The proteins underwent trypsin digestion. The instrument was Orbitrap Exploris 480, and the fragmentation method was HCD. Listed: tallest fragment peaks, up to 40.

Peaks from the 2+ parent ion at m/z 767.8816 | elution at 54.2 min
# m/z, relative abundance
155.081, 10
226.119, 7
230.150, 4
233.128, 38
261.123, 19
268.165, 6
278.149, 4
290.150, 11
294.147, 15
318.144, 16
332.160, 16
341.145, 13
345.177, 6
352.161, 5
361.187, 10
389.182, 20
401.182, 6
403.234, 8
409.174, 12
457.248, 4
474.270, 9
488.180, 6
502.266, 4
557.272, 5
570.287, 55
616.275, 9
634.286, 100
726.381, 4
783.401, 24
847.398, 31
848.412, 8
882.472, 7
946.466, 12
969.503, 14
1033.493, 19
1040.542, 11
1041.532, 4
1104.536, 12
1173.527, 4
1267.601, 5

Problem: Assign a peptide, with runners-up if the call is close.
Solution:
* IGPYASVGGVPQDM(ox)K (99%)

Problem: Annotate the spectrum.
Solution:
y2: 294.147
y3: 409.174
y5: 634.286
y8: 847.398
y9: 946.466
y10: 1033.493
y11: 1104.536
y12: 1267.601
b3: 268.165
b5: 502.266
y2-CH4SO: 230.150
y3-CH4SO: 345.177
y5-CH4SO: 570.287
y5-H2O: 616.275
y7-CH4SO: 726.381
y8-CH4SO: 783.401
y9-CH4SO: 882.472
y10-CH4SO: 969.503
y11-CH4SO: 1040.542
a5: 474.270
int GPY: 318.144
int PYA: 332.160
int PQD: 341.145
int GPYA: 389.182
int PQDM(ox): 488.180

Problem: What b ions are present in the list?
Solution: b3 and b5.